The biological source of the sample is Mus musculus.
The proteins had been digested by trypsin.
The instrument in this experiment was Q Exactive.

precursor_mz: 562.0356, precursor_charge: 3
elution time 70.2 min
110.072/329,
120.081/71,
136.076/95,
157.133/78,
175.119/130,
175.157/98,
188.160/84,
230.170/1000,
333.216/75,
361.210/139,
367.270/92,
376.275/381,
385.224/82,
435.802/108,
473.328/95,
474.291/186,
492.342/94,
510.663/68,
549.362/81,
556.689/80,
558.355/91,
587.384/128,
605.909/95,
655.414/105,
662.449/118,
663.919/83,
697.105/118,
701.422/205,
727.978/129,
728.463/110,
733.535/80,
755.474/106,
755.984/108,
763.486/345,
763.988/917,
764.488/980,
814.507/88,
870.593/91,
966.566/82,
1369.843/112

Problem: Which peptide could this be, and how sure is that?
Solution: [TMT6plex]-MLLNLHK[TMT6plex]K[TMT6plex]
How sure: 0.99

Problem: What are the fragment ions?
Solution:
immonium H 110.07
tag ion 230.17
a1 333.22
b1 361.21
y2++ 367.27
y1 376.28
y3++ 435.80
b2 474.29
y4++ 492.34
y5++ 549.36
b3 587.38
y6++ 605.91
y7++ 662.45
b4 701.42
y2 733.54
b5 814.51
y3 870.59

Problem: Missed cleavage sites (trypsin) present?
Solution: 1; cleavage was missed after K7.

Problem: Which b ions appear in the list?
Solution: b1, b2, b3, b4 and b5.